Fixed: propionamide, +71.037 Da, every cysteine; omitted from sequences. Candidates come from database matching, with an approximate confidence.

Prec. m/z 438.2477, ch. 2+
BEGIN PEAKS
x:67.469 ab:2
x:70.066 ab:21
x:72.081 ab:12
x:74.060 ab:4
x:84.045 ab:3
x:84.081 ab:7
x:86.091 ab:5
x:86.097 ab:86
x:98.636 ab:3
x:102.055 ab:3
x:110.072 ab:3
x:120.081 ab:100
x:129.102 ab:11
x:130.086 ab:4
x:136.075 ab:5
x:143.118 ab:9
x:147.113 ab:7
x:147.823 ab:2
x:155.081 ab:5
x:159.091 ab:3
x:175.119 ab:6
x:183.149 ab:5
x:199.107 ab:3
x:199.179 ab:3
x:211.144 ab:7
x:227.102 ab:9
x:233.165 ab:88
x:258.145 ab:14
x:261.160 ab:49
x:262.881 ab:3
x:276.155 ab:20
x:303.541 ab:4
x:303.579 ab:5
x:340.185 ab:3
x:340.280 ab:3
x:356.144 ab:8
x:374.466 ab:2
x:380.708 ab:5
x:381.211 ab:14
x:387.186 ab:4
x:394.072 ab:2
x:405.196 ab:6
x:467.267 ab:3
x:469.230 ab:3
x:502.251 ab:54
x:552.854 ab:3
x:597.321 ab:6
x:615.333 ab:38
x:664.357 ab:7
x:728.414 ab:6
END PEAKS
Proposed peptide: FLLPEEK
Match confidence: 99%
Also possible: -
Mods: none
Chemical formula: C42H66N8O12
Monoisotopic mass: 874.4800 Da
Precursor mass error: +0.9 ppm
Intensity explained: 83%
Cleavages seen: 6 of 6
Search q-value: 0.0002
Source protein: Polyamine-transporting ATPase 13A3 (ATP13A3, E1BG26)
Protein positions: 521-527
Residues whose order the peaks leave open: none
Marked peaks: {"imm. F": 120.081, "a2": 233.165, "imm. L/I": 86.097, "y4": 502.251, "b2": 261.160, "y5": 615.333, "imm. P": 70.066, "y2": 276.155, "y2-18": 258.145, "y1-18": 129.102, "int(PE)": 227.102, "int(PEE)": 356.144, "y1": 147.113, "imm. K-17": 84.081, "int(LP)": 211.144, "y3": 405.196, "y6": 728.414, "y5-18": 597.321, "int(LP-28)": 183.149, "y3-18": 387.186, "y1-17": 130.086, "imm. E": 102.055, "imm. E-18": 84.045, "int(LPEE)": 469.230, "int(LPE)": 340.185, "int(PE-28)": 199.107}

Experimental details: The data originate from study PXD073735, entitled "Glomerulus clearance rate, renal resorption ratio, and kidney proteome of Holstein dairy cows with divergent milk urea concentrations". The sample material stems from Bos taurus. The sample: strain: German Holstein; material: kidney cortex and medulla; medium: total mixed ration, 15% crude protein. Proteins were cut into peptides with trypsin. The mass spectrometer used for acquisition was Q Exactive HF.